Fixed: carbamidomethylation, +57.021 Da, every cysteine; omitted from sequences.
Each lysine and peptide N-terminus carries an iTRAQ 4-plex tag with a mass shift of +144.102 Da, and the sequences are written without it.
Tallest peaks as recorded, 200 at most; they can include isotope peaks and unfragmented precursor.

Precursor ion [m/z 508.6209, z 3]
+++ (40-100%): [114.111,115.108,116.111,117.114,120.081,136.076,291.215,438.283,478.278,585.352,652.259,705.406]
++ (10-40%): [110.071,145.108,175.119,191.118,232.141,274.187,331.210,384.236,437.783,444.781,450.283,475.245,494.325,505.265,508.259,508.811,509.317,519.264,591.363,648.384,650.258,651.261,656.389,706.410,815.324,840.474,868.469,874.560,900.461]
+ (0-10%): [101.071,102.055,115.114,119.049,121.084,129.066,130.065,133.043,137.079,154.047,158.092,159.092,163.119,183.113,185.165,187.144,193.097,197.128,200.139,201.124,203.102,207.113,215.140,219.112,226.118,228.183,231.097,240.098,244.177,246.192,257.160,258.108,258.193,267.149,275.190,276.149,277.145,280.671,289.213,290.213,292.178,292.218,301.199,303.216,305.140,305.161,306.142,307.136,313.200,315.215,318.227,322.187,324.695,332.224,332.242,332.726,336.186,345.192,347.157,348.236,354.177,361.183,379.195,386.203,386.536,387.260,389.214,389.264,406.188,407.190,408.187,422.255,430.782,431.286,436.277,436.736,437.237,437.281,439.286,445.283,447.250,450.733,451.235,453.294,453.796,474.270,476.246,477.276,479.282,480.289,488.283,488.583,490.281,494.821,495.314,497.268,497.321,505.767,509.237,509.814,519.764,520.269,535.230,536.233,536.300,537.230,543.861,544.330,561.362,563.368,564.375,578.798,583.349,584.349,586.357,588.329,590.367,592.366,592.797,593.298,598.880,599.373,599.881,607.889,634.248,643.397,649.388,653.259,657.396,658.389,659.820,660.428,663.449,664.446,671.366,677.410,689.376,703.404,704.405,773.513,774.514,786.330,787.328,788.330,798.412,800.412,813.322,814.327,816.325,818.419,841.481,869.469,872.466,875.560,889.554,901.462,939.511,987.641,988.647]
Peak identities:
reporter	114.111
reporter	115.108
reporter	115.114
reporter	116.111
reporter	117.114
imm(F)	120.081
imm(F) isotope	121.084
imm(Y)	136.076
imm(Y) isotope	137.079
cleaved tag	145.108
internal AF-28	191.118
internal AF	219.112
b1	232.141
y1-17	274.187
y1-17 isotope	275.190
y1	291.215
y1 isotope	292.218
a2	303.216
b2-18	313.200
b2	331.210
y2	438.283
y2 isotope	439.286
a3	450.283
b3	478.278
b3 isotope	479.282
b3 2nd isotope	480.289
a4	563.368
y3	585.352
y3 isotope	586.357
b4	591.363
b4 isotope	592.366
b5	648.384
b5 isotope	649.388
y4	656.389
y4 isotope	657.396
a6	677.410
b6	705.406
b6 isotope	706.410
a7	840.474
a7 isotope	841.481
b7	868.469
b7 isotope	869.469
b8	939.511
Candidates, best first:
* SVFLGGYAFFK (confident)
PTMs: only the fixed ones
Formula: C71[13C]6H110N14[15N]2O16
Monoisotopic mass: 1522.8428 Da
Precursor error: -1.2 ppm
Intensity explained: 52%
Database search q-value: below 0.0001
Neutral mass: 1522.841 Da

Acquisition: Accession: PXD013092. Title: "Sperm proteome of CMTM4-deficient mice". Material from Mus musculus was analysed. Proteins were cut into peptides with trypsin. Acquisition was done on Q Exactive.